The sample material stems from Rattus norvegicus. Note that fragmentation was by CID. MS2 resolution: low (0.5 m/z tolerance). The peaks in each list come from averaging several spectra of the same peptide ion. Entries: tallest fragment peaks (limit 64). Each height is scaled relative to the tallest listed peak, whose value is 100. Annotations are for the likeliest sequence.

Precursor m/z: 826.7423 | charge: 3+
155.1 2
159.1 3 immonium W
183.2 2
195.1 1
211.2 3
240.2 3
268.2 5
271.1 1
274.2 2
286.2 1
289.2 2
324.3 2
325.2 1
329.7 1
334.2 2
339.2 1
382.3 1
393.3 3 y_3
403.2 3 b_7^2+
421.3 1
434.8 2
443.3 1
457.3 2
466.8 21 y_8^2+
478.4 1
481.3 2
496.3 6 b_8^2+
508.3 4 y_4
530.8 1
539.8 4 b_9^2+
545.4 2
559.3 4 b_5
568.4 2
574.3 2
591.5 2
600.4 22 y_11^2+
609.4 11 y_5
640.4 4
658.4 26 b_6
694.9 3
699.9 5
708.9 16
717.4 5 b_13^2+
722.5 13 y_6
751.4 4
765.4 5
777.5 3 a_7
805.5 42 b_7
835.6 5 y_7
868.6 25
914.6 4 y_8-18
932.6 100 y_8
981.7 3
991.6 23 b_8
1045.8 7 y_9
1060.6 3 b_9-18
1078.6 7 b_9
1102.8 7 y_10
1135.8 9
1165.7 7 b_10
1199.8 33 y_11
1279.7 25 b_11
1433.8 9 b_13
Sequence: HGSYNVFWSSNPGLPLLTDM(ox)VK
Reliability: very strong
Not ruled out: nothing close
Mods: oxidation on M20
Formula: C113H168N28O33S
Protein match: Mannosyl-oligosaccharide glucosidase (Mogs, O88941)
Organism: Rattus norvegicus
Residues the ladder does not order: H1-N5, M20-K22